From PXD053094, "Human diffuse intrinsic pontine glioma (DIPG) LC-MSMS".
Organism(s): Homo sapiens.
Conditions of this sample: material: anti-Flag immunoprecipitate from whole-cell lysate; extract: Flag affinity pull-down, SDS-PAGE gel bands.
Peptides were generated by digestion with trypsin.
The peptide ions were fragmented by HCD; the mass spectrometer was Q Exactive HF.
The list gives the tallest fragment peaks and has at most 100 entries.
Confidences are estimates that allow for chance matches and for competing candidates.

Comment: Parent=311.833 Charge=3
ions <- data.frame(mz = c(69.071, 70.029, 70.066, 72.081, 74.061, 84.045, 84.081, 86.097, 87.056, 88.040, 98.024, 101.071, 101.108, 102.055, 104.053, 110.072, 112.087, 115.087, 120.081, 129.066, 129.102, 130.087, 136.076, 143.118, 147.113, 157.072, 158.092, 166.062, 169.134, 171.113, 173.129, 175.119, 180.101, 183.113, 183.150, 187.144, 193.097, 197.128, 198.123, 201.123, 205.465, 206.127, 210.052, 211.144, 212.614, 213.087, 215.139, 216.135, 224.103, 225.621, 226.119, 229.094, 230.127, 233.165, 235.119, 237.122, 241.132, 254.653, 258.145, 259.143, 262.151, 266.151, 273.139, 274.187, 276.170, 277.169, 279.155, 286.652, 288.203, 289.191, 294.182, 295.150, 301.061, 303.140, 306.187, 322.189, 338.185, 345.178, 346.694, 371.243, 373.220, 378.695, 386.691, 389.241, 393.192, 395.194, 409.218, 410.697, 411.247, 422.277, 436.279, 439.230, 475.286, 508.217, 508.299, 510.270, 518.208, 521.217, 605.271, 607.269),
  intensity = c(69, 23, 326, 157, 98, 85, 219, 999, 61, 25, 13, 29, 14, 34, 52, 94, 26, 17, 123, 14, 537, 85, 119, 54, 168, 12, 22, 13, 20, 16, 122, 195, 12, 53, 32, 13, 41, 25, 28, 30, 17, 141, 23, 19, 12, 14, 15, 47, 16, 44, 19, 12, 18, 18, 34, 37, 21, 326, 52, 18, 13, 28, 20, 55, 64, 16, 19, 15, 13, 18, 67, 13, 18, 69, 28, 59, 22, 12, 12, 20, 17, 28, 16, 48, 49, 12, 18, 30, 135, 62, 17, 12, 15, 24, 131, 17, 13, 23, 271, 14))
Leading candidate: ISKPDMSR
Estimated confidence: near certain, 99%
Close rivals: -
Mods: none | Molecular formula: C38H68N12O13S | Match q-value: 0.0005 | Precursor neutral mass: 932.477 Da
Peak assignments: imm(P) 70.066, imm(K-NH3) 84.081, imm(L/I) 86.097, imm(D) 88.040, imm(K) 101.108, imm(M) 104.053, imm(R-NH3) 112.087, y1-NH3 158.092, a2 173.129, y1 175.119, b2-H2O 183.113, b2 201.123, y2 262.151, y5++ 303.140, y3 393.192, y4 508.217, y5 605.271